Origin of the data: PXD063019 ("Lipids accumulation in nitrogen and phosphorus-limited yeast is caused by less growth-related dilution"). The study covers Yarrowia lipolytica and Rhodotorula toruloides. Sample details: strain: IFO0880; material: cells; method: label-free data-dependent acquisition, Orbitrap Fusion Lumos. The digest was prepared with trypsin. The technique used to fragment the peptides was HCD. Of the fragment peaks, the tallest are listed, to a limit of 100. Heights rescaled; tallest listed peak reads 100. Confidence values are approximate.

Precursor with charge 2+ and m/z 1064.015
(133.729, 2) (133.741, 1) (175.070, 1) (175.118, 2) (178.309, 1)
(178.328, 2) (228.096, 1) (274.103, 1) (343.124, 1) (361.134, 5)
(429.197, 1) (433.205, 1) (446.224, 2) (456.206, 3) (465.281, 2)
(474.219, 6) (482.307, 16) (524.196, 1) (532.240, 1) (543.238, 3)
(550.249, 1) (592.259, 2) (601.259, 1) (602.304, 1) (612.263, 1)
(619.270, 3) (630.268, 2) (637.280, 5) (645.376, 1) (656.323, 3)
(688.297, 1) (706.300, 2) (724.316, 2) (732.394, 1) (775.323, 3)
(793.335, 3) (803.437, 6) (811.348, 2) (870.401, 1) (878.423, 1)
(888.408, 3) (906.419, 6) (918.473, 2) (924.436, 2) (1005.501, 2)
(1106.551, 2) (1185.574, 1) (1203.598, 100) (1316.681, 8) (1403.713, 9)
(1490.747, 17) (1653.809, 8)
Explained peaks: y1 +R = 175.118 | y4 +PPI = 482.307 | y5 +Y = 645.376 | y6 +S = 732.394 | y7 +A = 803.437 | y8 +D = 918.473 | y9 +S = 1005.501 | y10 +T = 1106.551 | y11 +P = 1203.598 | y11++ = 602.304 | y12 +I = 1316.681 | y13 +S = 1403.713 | y14 +S = 1490.747 | y15 +Y = 1653.809 | b2 +SS = 175.070 | b4 +AD = 361.134 | b5 +L = 474.219 | b6 +Y = 637.280 | b7 +S = 724.316 | b8 +S = 811.348 | b9 +I = 924.436 | y4-NH3 = 465.281 | y11-H2O = 1185.574 | b3-H2O = 228.096 | b4-H2O = 343.124 | b5-H2O = 456.206 | b6-H2O = 619.270 | b7-H2O = 706.300 | b8-H2O = 793.335 | b9-H2O = 906.419 | a5 = 446.224 | int. SAD = 274.103
Best match: SSADLYSSIPTSDASYPPIR (85%) or SSADIYSSIPTSDASYPPIR (10%)
Modifications: none | Chemical formula: C93H143N23O34 | Backbone bonds with an ion: 15 of 19 | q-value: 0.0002 | Residues the ladder does not order: A3-D4, P17-I19